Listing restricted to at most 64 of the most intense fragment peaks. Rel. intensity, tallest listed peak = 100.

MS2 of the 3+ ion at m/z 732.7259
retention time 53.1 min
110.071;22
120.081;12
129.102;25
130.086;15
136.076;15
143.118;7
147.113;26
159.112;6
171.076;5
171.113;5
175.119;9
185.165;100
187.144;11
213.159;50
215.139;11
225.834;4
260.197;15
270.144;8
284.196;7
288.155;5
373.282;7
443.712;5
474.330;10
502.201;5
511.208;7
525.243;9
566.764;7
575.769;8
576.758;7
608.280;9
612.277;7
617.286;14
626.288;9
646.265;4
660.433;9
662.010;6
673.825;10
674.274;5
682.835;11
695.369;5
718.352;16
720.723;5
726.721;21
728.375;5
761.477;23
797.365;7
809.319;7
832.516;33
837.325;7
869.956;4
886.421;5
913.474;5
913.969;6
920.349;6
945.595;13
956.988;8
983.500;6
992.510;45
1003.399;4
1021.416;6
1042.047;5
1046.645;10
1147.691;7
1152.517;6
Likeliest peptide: IVASSHD[Dehydrated]HGYTTLATSVTLLK (prob. 75%); or IVASS[Dehydrated]HDHGYTTLATSVTLLK (prob. 10%)
The peaks do not settle the modification site.
Protein: Isoform B of SWI/SNF-related matrix-associated actin-dependent regulator of chromatin subfamily B member 1 (SMARCB1, Q12824-2)
Observed mass: 2195.156 Da
Fragment matches (top candidate): 147.113 = y1; 260.197 = y2; 373.282 = y3; 187.144 = y3 2+; 474.330 = y4; 660.433 = y6; 761.477 = y7; 832.516 = y8; 945.595 = y9; 1046.645 = y10; 1147.691 = y11; 869.956 = y16 2+; 913.474 = y17 2+; 956.988 = y18 2+; 992.510 = y19 2+; 662.010 = y19 3+; 1042.047 = y20 2+; 213.159 = b2; 284.196 = b3; 886.421 = b9; 443.712 = b9 2+; 525.243 = b10 2+; 575.769 = b11 2+; 626.288 = b12 2+; 682.835 = b13 2+; 718.352 = b14 2+; 129.102 = y1-H2O; 130.086 = y1-NH3; 983.500 = y19-H2O 2+; 566.764 = b11-H2O 2+; 617.286 = b12-H2O 2+; 673.825 = b13-H2O 2+; 185.165 = a2; 726.721 = precursor-H2O 3+; 143.118 = internal VA-CO; 171.113 = internal VA; 215.139 = internal TL; 270.144 = internal TSV-H2O; 288.155 = internal TSV; 110.071 = imm. H; 136.076 = imm. Y; 913.969 = y17 2+ 13C

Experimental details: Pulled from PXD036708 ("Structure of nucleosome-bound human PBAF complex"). The sample material stems from Homo sapiens. Conditions of this sample: strain: Expi293F; material: purified recombinant PBAF complex bound to acetylated nucleosome; treatment: DSS cross-linking with ADP-BeF3. The peptides result from digestion with trypsin. Instrument: Q Exactive; fragmentation: HCD.